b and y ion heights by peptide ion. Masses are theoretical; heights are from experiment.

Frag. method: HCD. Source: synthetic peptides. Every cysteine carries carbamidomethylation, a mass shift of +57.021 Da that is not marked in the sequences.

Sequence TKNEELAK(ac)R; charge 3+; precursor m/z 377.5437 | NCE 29
```
175.119		25.0 y1
208.634		5.0 y3 2+
230.150		5.0 b2
265.176		4.0 y4 2+
301.643		2.0 b5 2+
344.193		4.0 b3
345.224		34.0 y2
416.262		100.0 y3
473.235		9.0 b4
515.288		4.0 y8 2+
529.346		40.0 y4
602.278		11.0 b5
658.388		3.0 y5
715.362		1.0 b6
787.431		1.0 y6
901.474		1.0 y7
```

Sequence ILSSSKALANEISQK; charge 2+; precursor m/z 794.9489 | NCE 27
```
147.113		14.0 y1
227.175		28.0 b2
275.171		15.0 y2
314.207		10.0 b3
362.203		54.0 y3
401.239		2.0 b4
475.287		20.0 y4
488.271		6.0 b5
551.317		3.0 y10 2+
557.809		10.0 b11 2+
594.833		7.0 y11 2+
604.330		8.0 y5
614.351		2.0 b12 2+
616.366		15.0 b6
638.349		24.0 y12 2+
657.867		2.0 b13 2+
681.865		100.0 y13 2+
687.404		29.0 b7
718.373		23.0 y6
738.407		40.0 y14 2+
789.410		54.0 y7
800.488		32.0 b8
871.525		17.0 b9
902.494		41.0 y8
973.531		78.0 y9
985.568		3.0 b10
1101.626		18.0 y10
1114.610		21.0 b11
1188.658		15.0 y11
1227.694		24.0 b12
1275.690		9.0 y12
1314.726		6.0 b13
1362.722		27.0 y13
1442.785		5.0 b14
```

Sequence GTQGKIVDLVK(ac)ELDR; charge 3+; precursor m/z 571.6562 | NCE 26
```
159.076		2.0 b2
175.119		8.0 y1
290.146		11.0 y2
351.693		21.0 y5 2+
400.219		6.0 b8 2+
401.227		16.0 y6 2+
403.230		14.0 y3
456.761		11.0 b9 2+
457.769		6.0 y7 2+
472.251		4.0 b5
515.282		1.0 y8 2+
532.273		51.0 y4
585.336		5.0 b6
591.348		4.0 b11 2+
684.404		5.0 b7
702.378		100.0 y5
713.917		10.0 y12 2+
769.925		2.0 b14 2+
777.946		9.0 y13 2+
799.431		29.0 b8
801.446		23.0 y6
912.515		44.0 b9
914.531		1.0 y7
1011.583		19.0 b10
1029.557		7.0 y8
```